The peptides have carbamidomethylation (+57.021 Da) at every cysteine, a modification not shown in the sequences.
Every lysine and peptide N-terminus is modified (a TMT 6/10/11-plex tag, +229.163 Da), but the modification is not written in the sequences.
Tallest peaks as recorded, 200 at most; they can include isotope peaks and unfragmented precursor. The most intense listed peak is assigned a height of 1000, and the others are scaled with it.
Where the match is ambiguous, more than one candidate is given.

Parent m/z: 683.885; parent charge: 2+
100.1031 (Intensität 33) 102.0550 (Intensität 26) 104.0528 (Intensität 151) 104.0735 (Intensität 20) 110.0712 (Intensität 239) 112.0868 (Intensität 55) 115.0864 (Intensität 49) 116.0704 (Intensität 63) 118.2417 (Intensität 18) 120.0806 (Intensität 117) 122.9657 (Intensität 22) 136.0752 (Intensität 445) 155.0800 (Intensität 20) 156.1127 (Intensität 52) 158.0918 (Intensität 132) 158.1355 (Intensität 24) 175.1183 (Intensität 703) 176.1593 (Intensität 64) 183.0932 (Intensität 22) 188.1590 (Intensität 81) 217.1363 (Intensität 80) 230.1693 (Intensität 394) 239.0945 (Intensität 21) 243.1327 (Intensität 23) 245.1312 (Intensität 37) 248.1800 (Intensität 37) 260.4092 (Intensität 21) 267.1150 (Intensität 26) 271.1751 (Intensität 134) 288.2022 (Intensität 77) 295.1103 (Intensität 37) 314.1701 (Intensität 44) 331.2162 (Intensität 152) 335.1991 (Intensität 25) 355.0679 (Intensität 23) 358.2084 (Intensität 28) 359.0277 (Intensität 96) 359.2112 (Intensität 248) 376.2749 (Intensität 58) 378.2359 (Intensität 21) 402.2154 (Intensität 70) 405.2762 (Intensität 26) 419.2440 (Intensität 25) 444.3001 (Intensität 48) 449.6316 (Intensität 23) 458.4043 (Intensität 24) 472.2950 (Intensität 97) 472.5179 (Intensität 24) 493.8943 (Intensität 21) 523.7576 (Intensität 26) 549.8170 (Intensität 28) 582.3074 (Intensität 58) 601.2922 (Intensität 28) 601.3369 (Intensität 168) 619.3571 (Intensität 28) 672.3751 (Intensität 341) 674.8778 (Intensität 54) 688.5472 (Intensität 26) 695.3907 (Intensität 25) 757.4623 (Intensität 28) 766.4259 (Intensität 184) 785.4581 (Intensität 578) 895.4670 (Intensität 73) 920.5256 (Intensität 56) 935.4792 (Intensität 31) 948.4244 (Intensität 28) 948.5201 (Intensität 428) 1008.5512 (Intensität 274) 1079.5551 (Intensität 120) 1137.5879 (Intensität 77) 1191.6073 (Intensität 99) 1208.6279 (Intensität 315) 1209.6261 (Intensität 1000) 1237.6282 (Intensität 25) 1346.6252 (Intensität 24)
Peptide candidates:
1) ELEALYMLR - very strong, 99%
Modified residues: only the fixed ones
Formula: C59[13C]4H104N13[15N]O17S
Monoisotopic mass: 1365.7529 Da
Source protein: Complex 1 LYR protein domain-containing protein (NEMVEDRAFT_v1g177835, A7RH39)
Residues: 68-76
Organism: Nematostella vectensis
Stretches of unproven order: none
Ion assignments: 102.0550 (Imm-E); 104.0528 (Imm-M); 112.0868 (Imm-R-NH3); 136.0752 (Imm-Y); 158.0918 (y1-NH3); 175.1183 (y1); 217.1363 (internal-ML-CO); 230.1693 (tag ion); 243.1327 (internal-LE); 245.1312 (internal-ML); 267.1150 (internal-YM-CO); 271.1751 (y2-NH3); 288.2022 (y2); 295.1103 (internal-YM); 314.1701 (internal-LEA); 331.2162 (a1); 359.2112 (b1); 402.2154 (y3-NH3); 419.2440 (y3); 444.3001 (a2); 472.2950 (b2); 582.3074 (y4); 601.3369 (b3); 672.3751 (b4); 674.8778 (precursor-H2O^2+); 695.3907 (y5); 757.4623 (a5); 766.4259 (y6); 785.4581 (b5); 895.4670 (y7); 920.5256 (a6); 948.5201 (b6); 1008.5512 (y8); 1079.5551 (b7)

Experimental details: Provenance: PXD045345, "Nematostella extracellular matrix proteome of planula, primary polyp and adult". The analysed material came from Nematostella vectensis. Sample details: material: decellularized mesoglea (extracellular matrix). The peptides result from digestion with trypsin. The peptides were measured on Q Exactive.